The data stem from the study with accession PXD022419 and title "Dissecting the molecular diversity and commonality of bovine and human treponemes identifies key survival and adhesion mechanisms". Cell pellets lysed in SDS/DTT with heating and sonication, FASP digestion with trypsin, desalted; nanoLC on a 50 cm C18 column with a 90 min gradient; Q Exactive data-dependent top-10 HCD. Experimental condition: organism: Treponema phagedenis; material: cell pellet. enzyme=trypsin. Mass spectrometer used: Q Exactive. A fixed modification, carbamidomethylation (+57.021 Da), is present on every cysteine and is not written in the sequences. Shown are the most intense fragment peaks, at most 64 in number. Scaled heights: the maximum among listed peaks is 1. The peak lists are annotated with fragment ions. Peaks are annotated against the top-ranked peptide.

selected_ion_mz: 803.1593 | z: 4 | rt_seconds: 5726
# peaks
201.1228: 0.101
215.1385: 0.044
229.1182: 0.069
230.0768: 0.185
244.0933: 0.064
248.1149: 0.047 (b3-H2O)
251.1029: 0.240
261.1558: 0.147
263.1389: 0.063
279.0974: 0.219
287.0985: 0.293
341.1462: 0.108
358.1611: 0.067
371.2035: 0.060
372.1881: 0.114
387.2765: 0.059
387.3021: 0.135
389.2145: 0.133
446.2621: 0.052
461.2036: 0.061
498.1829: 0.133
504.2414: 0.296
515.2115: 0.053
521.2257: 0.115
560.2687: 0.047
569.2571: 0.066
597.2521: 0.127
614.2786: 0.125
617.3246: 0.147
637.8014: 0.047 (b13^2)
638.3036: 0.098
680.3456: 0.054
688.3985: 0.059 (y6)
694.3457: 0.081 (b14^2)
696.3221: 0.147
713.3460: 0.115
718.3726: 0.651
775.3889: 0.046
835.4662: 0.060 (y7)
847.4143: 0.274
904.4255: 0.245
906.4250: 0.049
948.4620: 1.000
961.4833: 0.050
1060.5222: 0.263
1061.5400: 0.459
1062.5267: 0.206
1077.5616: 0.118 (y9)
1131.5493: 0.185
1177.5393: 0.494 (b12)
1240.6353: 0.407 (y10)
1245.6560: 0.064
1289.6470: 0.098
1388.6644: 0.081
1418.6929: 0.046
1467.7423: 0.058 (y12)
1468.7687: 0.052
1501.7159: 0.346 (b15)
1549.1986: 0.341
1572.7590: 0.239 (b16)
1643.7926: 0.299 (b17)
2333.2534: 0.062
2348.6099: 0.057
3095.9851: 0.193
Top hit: GAHGAYPHTGIDPINAAVNIYQNFAELLSR
Posterior probability: 90%
PTMs: none | Precursor mass error: +0.8 ppm | Matched intensity: 22% | Bonds covered: 11 of 29 | Residues the ladder does not order: G1-D12, N19-I20, Q22-N23, A25-R30
Another precursor seems to contribute: DNGVEVVYLEDLITETLDQNK [z=3] - b2 230.0768, y2 261.1558, b3 287.0985, y3 389.2145, y4 504.2414, b5 515.2115, b6 614.2786, y5 617.3246, b7 713.3460, y6 718.3726, y7 847.4143, y8 948.4620, y12 1418.6929